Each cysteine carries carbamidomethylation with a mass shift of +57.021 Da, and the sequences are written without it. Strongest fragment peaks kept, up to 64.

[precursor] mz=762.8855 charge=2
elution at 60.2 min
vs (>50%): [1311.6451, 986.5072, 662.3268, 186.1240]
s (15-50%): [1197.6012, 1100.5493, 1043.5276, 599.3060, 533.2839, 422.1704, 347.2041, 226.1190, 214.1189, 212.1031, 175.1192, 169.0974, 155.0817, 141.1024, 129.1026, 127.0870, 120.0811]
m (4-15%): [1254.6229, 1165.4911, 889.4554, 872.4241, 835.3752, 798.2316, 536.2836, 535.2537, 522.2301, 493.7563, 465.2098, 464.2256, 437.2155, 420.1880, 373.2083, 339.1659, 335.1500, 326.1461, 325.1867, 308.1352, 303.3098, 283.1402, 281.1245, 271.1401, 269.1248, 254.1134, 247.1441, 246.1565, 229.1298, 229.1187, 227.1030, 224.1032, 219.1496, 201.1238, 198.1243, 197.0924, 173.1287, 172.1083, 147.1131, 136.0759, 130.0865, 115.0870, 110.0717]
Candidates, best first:
  NVGGPGGPQVEWTAR, 99%
Calculated mass: 1523.7481 Da
Error: +5.5 ppm
Explained intensity: 75%
Cleavages seen: 12 of 14
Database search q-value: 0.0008
From protein: Myosin-14 (Myh14, Q6URW6)
Taxon: Mus musculus
Residues the ladder does not order: N1-V2, Q9-V10
Annotation: 175.1192 (y1 +R), 246.1565 (y2 +A), 347.2041 (y3 +T), 533.2839 (y4 +W), 662.3268 (y5 +E), 889.4554 (y7 +QV), 986.5072 (y8 +P), 493.7563 (y8²⁺), 1043.5276 (y9 +G), 1100.5493 (y10 +G), 1197.6012 (y11 +P), 599.3060 (y11²⁺), 1254.6229 (y12 +G), 1311.6451 (y13 +G), 214.1189 (b2 +NV), 271.1401 (b3 +G), 229.1298 (y2-NH3), 872.4241 (y7-NH3), 197.0924 (b2-NH3), 254.1134 (b3-NH3), 464.2256 (b6-H2O), 465.2098 (b6-NH3), 522.2301 (b7-NH3), 186.1240 (a2), 127.0870 (internal GP-CO), 155.0817 (internal GP), 198.1243 (internal PQ-CO), 201.1238 (internal VE-CO), 212.1031 (internal GGP), 226.1190 (internal PQ), 229.1187 (internal VE), 269.1248 (internal GGPG), 283.1402 (internal GPQ), 325.1867 (internal PQV), 437.2155 (internal PGGPQ), 536.2836 (internal PGGPQV)

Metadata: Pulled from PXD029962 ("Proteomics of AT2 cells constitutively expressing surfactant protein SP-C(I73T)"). Organism(s): Mus musculus. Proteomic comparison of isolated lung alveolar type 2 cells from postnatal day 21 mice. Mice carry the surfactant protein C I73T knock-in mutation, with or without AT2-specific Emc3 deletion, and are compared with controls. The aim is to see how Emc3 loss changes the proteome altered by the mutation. Conditions of this sample: strain: C57BL/6J; material: isolated lung alveolar type 2 cells; genotype: Sftpc I73T knock-in with Emc3 deletion in AT2 cells (I73T/CreERT;Emc3 flox/flox). Enzymatic digestion was performed using trypsin. Spectra were recorded on Q Exactive HF using HCD fragmentation.